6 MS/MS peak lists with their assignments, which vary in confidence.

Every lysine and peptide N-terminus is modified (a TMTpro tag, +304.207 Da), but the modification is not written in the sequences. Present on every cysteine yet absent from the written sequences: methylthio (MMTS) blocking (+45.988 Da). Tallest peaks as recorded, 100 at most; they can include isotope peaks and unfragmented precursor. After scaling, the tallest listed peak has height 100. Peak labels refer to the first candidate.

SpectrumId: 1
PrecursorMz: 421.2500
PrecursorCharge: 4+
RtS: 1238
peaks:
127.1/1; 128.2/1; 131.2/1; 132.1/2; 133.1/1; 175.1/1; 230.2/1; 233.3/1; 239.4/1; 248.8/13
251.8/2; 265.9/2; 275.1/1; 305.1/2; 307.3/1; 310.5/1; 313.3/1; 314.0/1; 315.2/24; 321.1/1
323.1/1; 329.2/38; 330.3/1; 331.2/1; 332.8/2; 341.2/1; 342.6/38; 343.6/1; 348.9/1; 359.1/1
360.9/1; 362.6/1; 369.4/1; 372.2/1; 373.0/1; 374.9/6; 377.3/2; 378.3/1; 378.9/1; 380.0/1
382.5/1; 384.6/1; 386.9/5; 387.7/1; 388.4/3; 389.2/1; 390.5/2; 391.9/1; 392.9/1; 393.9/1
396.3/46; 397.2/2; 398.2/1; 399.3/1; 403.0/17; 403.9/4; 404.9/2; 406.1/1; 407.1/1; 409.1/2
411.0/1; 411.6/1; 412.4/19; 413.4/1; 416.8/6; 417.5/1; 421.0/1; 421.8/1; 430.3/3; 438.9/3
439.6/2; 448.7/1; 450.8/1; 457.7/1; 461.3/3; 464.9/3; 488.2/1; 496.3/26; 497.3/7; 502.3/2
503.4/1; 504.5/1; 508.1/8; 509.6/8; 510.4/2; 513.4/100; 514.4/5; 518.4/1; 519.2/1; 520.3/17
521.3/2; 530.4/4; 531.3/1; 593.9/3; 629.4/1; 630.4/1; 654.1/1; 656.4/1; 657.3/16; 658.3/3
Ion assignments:
mz,ion
496.3,y4
248.8,y4++
464.9,y5++ +K
513.4,y6++ +P
342.6,y6+++
520.3,b3 +ASG
657.3,b4 +H
329.2,b4++
593.9,b6++ +PK
396.3,b6+++
497.3,y4 isotope
521.3,b3 isotope
658.3,b4 isotope
Top candidate: ASGHPKPHSR
Confidence: 0.99
Calculated monoisotopic mass: 1680.9669 Da
Share of listed intensity explained: 62%
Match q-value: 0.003

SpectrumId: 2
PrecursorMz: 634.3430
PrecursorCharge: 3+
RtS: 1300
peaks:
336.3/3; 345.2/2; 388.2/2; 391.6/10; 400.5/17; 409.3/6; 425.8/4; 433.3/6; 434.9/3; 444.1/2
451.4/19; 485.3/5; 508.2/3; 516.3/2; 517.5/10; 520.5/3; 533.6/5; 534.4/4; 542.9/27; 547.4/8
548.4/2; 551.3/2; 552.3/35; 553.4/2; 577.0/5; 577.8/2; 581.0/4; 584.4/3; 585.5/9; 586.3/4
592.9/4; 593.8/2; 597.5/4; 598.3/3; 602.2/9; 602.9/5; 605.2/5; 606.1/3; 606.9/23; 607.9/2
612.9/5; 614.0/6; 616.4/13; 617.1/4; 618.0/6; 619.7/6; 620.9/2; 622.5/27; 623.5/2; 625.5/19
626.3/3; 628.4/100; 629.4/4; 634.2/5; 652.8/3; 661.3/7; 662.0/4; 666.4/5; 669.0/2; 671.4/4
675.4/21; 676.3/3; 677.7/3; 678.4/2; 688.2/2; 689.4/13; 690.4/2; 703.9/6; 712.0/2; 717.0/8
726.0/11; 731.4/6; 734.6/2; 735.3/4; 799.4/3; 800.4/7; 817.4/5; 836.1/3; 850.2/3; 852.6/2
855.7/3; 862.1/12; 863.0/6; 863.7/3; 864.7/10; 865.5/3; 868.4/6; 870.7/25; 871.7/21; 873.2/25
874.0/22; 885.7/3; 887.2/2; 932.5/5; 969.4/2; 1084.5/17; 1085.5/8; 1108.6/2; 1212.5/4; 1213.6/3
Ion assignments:
mz,ion
451.4,y1 +K
552.3,y2 +T
689.4,y3 +H
932.5,y5 +DQ
517.5,y6++ +T
547.4,b2 +QN
731.4,b4 +PS
868.4,b5 +H
969.4,b6 +T
1084.5,b7 +D
542.9,b7++
1212.5,b8 +Q
606.9,b8++
675.4,b9++ +H
671.4,y3-H2O
717.0,b10-H2O++
616.4,a3
726.0,b10++ or y10-H2O++
628.4,parent-H2O+++
548.4,b2 isotope
553.4,y2 isotope
690.4,y3 isotope
1085.5,b7 isotope
1213.6,b8 isotope
Top candidate: QNPSHTDQHTK
Confidence: 0.99
Calculated monoisotopic mass: 1900.0048 Da
Share of listed intensity explained: 44%
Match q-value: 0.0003

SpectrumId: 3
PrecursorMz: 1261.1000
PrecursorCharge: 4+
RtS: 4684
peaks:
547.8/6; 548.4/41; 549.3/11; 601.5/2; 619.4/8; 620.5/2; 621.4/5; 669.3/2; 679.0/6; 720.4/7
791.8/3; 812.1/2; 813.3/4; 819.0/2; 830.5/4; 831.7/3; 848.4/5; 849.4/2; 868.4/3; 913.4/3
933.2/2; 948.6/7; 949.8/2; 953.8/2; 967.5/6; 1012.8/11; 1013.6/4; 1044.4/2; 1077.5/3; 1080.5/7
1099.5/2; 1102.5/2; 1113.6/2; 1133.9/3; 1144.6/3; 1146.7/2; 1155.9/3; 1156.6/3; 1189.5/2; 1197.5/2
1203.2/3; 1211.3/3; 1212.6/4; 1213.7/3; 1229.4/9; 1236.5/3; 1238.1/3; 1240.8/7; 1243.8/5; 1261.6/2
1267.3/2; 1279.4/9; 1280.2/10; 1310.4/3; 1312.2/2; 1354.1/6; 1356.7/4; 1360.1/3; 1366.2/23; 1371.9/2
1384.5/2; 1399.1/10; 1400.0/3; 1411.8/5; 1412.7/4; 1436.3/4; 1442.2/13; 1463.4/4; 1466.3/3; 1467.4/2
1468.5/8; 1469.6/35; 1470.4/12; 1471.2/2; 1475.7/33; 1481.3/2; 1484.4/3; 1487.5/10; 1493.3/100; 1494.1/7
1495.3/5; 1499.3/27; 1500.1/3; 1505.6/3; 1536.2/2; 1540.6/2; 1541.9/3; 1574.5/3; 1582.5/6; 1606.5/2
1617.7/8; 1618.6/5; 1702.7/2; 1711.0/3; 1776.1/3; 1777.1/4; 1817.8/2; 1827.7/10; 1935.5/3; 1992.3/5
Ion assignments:
mz,ion
548.4,y2 +PK
619.4,y3 +A
720.4,y4 +T
1366.2,y22++
1481.3,y24++ +DD
1356.7,b6
1012.8,b12++
1229.4,b16++
1279.4,b17++ +V
1468.5,b20++ +CDD
830.5,y5-H2O
549.3,y2 isotope
620.5,y3 isotope
Top candidate: EFEVKDPELEAQGDDM(ox)VCDDPEAGEMTSENLVQTAPK
Confidence: 0.95
Calculated monoisotopic mass: 5040.3694 Da
Share of listed intensity explained: 21%
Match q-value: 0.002

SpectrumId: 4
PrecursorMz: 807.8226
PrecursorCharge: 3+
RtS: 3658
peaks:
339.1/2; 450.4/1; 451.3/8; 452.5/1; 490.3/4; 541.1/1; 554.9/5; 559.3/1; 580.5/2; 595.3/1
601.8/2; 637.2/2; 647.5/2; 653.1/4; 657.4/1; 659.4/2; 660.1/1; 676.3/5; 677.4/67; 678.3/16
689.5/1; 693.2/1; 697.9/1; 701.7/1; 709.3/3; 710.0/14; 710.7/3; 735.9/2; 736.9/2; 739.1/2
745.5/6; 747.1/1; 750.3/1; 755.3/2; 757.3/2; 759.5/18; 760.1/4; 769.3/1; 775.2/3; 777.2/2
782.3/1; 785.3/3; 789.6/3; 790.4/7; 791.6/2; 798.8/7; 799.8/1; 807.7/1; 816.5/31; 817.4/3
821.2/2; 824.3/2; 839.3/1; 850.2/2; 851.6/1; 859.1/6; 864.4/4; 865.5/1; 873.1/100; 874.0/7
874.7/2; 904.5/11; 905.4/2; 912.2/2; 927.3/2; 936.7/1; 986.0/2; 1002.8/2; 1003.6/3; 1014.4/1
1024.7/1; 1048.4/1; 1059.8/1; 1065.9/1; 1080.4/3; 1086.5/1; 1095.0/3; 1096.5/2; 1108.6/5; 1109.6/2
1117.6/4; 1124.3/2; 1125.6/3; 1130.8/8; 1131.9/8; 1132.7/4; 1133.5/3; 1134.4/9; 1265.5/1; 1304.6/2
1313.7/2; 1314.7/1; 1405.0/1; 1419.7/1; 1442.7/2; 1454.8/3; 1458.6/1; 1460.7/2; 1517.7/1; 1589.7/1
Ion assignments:
mz,ion
451.3,y1 +K
677.4,y3 +PE
790.4,y4 +I
904.5,y5 +N
1003.6,y6 +V
1117.6,y7 +N
490.3,b3++ +IKE
1108.6,b4 +E
554.9,b4++
653.1,b6++ +PV
710.0,b7++ +N
759.5,b8++ +V
816.5,b9++ +N
873.1,b10++ +I
452.5,y1 isotope
678.3,y3 isotope
905.4,y5 isotope
1109.6,b4 isotope
Top candidate: IKEEPVNVNIPEK
Confidence: 0.99
Calculated monoisotopic mass: 2420.4460 Da
Share of listed intensity explained: 62%
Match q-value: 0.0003

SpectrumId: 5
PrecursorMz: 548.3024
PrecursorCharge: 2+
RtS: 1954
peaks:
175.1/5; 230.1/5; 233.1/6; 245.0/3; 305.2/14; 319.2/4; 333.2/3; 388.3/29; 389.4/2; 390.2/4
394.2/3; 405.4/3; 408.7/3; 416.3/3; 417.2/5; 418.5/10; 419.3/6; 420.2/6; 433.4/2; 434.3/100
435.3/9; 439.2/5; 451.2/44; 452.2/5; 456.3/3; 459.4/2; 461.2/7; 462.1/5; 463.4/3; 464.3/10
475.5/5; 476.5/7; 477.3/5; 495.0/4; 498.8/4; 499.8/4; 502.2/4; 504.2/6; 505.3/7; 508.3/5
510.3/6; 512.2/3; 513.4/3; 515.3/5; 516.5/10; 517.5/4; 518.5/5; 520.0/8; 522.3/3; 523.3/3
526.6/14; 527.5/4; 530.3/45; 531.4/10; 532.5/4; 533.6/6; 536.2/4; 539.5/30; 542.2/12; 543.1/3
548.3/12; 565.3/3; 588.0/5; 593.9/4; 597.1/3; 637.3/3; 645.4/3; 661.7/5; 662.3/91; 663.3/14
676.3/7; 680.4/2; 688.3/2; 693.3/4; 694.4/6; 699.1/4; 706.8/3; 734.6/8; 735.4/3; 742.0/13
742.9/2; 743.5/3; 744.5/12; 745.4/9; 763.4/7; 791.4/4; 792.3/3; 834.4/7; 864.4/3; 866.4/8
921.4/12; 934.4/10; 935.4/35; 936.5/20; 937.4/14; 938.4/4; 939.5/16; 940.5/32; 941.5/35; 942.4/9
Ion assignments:
mz,ion
175.1,y1 +R
333.2,y3 +AS
763.4,b4
834.4,b5 +A
921.4,b6 +S
416.3,y4-H2O
417.2,y4-NH3
434.3,y4 or b1
662.3,y6 or b3
539.5,parent-H2O++
Top candidate: ELDTASR
Confidence: 0.80

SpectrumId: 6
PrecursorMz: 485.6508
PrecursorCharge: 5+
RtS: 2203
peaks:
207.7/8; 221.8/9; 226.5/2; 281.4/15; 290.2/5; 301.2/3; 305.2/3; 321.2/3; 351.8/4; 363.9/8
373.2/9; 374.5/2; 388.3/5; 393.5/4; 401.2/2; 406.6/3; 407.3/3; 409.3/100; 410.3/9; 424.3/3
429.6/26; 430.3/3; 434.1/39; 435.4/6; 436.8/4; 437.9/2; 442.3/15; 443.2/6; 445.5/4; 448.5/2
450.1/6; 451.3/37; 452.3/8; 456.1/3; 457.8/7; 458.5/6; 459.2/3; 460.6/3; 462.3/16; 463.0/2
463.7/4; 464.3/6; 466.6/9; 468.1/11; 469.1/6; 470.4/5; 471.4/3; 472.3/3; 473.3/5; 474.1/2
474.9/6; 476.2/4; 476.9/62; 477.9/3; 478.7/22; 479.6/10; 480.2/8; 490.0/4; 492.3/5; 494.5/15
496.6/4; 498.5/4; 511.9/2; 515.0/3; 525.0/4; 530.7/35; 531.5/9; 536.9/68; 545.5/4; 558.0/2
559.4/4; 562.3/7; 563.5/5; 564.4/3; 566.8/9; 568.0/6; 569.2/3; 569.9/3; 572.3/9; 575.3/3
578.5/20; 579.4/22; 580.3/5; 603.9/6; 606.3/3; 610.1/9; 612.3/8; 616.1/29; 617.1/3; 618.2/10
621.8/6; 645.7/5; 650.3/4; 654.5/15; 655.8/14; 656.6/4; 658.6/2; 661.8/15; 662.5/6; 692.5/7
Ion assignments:
mz,ion
451.3,y1 +K
579.4,y2 +Q
692.5,y3 +I
654.5,y8++
536.9,y10+++ +YH
618.2,y12+++ +ED
661.8,y13+++ +M
442.3,b1 +H
221.8,b1++
409.3,b4++ +MED
578.5,b11+++
610.1,b7++ or b12-H2O+++
443.2,b1 isotope
452.3,y1 isotope
580.3,y2 isotope
Top candidate: HMEDYHTDRQDIQK
Confidence: 0.98
Calculated monoisotopic mass: 2423.2149 Da
Share of listed intensity explained: 36%
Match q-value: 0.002

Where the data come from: The sample under study is from Homo sapiens. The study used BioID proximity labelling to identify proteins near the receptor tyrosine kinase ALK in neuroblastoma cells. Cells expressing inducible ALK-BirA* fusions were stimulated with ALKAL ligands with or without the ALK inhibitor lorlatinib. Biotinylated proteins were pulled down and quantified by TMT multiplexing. Experimental condition: strain: neuroblastoma cell line expressing inducible ALK-BirA*; material: cells; extract: streptavidin pull-down of biotinylated proteins. The enzyme used for digestion was trypsin. Instrument and fragmentation method: Orbitrap Fusion Lumos, CID. Fragment tolerance: 0.5 m/z.